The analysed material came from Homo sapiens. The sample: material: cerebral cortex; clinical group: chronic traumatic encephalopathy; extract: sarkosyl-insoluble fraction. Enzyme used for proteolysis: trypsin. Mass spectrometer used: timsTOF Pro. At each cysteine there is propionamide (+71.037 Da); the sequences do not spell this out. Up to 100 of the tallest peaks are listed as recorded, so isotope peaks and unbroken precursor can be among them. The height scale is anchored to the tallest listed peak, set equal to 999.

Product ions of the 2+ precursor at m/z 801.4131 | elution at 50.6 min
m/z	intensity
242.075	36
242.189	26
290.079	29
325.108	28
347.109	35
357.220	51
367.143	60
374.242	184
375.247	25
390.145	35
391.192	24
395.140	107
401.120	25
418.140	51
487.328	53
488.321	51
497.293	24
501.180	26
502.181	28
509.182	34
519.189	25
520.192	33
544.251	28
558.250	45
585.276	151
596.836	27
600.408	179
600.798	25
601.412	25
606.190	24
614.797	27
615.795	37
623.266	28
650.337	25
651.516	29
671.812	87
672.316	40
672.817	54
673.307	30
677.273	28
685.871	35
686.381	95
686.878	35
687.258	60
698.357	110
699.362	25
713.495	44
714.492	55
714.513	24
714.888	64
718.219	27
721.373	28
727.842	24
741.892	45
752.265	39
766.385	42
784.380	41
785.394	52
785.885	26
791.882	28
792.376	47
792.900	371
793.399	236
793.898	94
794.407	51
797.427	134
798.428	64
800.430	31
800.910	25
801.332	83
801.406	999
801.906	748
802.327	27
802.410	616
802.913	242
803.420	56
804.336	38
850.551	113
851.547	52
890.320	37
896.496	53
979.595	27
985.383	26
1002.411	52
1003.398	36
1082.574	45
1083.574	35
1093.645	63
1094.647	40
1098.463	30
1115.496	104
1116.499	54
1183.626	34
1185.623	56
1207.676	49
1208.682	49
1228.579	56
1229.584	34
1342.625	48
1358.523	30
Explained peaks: y3 +NLK (374.242) | y4 +L (487.328) | y5 +L (600.408) | y6 +L (713.495) | y7 +H (850.551) | y8 +E (979.595) | y9 +N (1093.645) | y10 +N (1207.676) | y11++ +Y (685.871) | b3 +CGY (395.140) | b4 +N (509.182) | b6 +NE (752.265) | b8 +HL (1002.411) | b9 +L (1115.496) | b9++ (558.250) | b10 +L (1228.579) | b10++ (614.797) | b11 +N (1342.625) | b11++ (671.812) | y3-NH3 (357.220) | b5-NH3 (606.190) | b8-NH3 (985.383) | b9-NH3 (1098.463) | a3 (367.143) | parent-NH3++ (792.900) | parent++ (801.406) | y3 isotope (375.247) | y5 isotope (601.412) | b11++ isotope (672.316) | b11++ 2nd isotope (672.817) | parent-NH3++ isotope (793.399) | parent-NH3++ 2nd isotope (793.898) | parent++ isotope (801.906) | parent++ 2nd isotope (802.410) | parent++ 3rd isotope (802.913) | y7 isotope (851.547) | y9 isotope (1094.647) | b9 isotope (1116.499) | y10 isotope (1208.682) | b10 isotope (1229.584)
Putative peptide: CGYNNEHLLLNLK (confident, 99%)
Modified residues: only the fixed ones
Calculated monoisotopic mass: 1600.8032 Da
Mass error: +5.3 ppm
Share of listed intensity explained: 67%
Bond coverage: 10 of 12
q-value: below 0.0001
From protein: E3 ubiquitin-protein ligase TRIM36 (TRIM36, Q9NQ86)
Taxon: Homo sapiens
Precursor neutral mass: 1600.812 Da
Likely also present: DCGATWVVLGHSER (2+, m/z 800.88): b2 (290.079) | y3 (391.192) | b4 (418.140) | b5 (519.189) | y5 (585.276) | y6 (698.357) | y7 (797.427) | b7 (804.336) | y8 (896.496) | y9 (1082.574) | y10 (1183.626)